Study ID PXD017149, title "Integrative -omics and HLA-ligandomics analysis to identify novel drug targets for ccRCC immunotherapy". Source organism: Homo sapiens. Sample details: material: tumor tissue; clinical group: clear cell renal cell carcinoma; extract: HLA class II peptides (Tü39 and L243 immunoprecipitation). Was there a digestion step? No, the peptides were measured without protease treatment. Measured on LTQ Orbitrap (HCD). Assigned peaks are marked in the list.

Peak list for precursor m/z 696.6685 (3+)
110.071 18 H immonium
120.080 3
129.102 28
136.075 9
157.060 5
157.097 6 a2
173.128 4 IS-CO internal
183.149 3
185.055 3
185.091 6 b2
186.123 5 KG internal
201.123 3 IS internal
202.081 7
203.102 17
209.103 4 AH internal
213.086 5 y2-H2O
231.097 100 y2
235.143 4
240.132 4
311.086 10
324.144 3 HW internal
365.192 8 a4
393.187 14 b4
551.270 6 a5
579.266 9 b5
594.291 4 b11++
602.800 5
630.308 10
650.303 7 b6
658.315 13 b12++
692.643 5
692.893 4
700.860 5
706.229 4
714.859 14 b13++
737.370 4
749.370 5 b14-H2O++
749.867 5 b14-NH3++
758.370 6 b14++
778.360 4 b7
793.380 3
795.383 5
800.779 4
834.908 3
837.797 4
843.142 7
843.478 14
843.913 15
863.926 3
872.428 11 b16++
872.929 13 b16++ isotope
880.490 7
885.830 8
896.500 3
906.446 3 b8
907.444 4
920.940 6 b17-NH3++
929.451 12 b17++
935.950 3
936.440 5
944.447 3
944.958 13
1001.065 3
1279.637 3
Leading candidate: SPAHWAQKGSHQISLDNPD, 99%
Mods: none | Mass error: +0.8 ppm | Explained intensity: 55% | Bond coverage: 12 of 18 | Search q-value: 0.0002 | Measured neutral mass: 2086.984 Da | Stretches of unproven order: S1-P2, A3-H4, G9-H11, L15-D16, P18-D19